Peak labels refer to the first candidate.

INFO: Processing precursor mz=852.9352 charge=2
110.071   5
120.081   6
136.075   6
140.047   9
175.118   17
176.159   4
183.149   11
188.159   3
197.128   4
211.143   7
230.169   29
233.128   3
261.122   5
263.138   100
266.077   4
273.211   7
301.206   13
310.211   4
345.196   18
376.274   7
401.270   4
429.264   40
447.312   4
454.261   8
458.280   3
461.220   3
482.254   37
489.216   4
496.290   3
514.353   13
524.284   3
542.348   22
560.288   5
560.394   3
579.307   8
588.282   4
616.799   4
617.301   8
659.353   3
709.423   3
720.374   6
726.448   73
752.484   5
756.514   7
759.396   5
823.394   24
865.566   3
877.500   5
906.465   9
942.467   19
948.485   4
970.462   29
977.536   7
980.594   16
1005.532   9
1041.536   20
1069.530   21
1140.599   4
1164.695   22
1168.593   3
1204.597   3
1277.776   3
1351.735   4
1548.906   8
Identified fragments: y2 +PF at 263.14 | b1 +[TMT6plex]-D at 345.20 | b2 +H at 482.25 | b3 +P at 579.31 | b5 +P[Oxidation]M at 823.39 | b6 +F at 970.46 | b7 +V at 1069.53 | b8 2+ +Y at 616.80 | a2 at 454.26 | a6 at 942.47 | a7 at 1041.54 | internal-PP[Oxidation]MF at 489.22 | internal-PP[Oxidation]MFV at 588.28 | H immonium at 110.07 | F immonium at 120.08 | Y immonium at 136.08 | cleaved tag at 230.17
Candidates:
- [TMT6plex]-DHPP[Oxidation]MFVYPLPF	low
- [TMT6plex]-DHPPM[Oxidation]FVYPLPF	low
These differ only in where the modification sits.
Organism: Nematostella vectensis

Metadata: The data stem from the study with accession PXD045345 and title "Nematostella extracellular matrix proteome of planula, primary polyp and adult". Source species: Nematostella vectensis. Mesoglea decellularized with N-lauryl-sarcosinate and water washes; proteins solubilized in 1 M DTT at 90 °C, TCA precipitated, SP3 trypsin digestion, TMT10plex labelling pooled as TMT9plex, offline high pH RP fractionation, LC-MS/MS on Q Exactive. The digest was prepared with trypsin. Instrument used: Q Exactive.